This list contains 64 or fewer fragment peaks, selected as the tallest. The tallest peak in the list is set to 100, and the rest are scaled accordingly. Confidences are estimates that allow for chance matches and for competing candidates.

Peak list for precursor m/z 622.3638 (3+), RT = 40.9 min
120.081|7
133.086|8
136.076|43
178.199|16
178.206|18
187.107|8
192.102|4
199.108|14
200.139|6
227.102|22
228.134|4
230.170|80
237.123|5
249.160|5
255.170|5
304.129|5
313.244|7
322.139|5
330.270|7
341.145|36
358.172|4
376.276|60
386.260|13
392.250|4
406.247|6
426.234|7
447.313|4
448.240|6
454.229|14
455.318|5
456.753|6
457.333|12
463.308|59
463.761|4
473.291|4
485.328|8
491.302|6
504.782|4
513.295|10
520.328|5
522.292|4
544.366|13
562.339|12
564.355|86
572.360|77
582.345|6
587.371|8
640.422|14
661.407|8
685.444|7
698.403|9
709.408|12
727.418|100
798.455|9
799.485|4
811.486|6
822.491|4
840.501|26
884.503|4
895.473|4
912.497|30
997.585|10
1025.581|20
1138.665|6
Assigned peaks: 376.276: y1, 463.308: y2, 564.355: y3, 727.418: y4, 840.501: y5, 572.360: b3, 798.455: b5, 912.497: b6, 456.753: b6^2+, 1025.581: b7, 513.295: b7^2+, 1138.665: b8, 709.408: y4-H2O, 822.491: y5-H2O, 895.473: b6-NH3, 448.240: b6-NH3^2+, 504.782: b7-NH3^2+, 187.107: a2, 544.366: a3, 884.503: a6, 997.585: a7, 199.108: internal PE-CO, 200.139: internal NL-CO, 227.102: internal PE, 228.134: internal NL, 341.145: internal PEN, 454.229: internal PENL, 455.318: internal K[TMT6plex]P, 457.333: internal VK[TMT6plex], 698.403: internal K[TMT6plex]PEN, 136.076: immonium Y, 230.170: tag ion
Matches: {"DVK[TMT6plex]PENLLYTSK[TMT6plex]": "firm, 99%"}
Theoretical neutral mass: 1864.0712 Da; Mass error: -0.9 ppm; Backbone bonds with an ion: 8 of 11; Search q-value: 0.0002; Residues whose order the peaks leave open: D1-K3, P4-E5

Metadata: Taxonomy: Mus musculus. Sample conditions: run type: fraction series; material: liver; genotype: Hlcs floxed; time: 24 h fasted; tmt mix: eGFP-injected control and iCre-injected Hlcs liver knockout; fraction: 2. The protease here was trypsin. Fragmentation was carried out by HCD, with Orbitrap Fusion Lumos as the instrument.